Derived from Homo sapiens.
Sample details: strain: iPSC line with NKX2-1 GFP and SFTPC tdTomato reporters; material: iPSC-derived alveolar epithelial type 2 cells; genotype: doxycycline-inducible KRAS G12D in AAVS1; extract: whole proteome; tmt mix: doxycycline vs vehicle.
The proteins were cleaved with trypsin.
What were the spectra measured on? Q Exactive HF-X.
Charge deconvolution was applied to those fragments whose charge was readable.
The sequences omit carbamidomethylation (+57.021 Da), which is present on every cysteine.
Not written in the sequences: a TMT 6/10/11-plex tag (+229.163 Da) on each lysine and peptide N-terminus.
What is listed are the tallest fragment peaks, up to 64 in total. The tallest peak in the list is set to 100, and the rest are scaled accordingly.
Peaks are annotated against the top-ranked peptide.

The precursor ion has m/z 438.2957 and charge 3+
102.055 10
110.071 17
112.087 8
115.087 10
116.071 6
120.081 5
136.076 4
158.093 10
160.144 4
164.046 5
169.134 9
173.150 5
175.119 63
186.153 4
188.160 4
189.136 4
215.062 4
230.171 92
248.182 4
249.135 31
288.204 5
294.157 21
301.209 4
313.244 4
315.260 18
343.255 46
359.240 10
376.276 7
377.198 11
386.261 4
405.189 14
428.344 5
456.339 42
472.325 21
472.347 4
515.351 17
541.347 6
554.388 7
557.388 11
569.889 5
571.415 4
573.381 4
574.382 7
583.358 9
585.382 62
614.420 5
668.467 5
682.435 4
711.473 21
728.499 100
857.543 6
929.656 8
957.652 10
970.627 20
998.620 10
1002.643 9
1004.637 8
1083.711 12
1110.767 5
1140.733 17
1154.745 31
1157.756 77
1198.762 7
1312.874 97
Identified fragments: 102.06 (Imm-E), 112.09 (Imm-R-NH3), 158.09 (y1-NH3), 175.12 (y1), 230.17 (intact tag), 315.26 (a1), 343.26 (b1), 428.34 (a2), 456.34 (b2), 515.35 (y2-NH3), 554.39 (internal PVK), 557.39 (a3), 569.89 (b6++), 585.38 (b3), 614.42 (y3-NH3), 682.44 (b4), 711.47 (y4-NH3), 728.50 (y4), 857.54 (y5), 970.63 (y6), 1312.87 (prec)
Shortlist: {"LLEPVKR": "60%", "ILEPVKR": "35%"}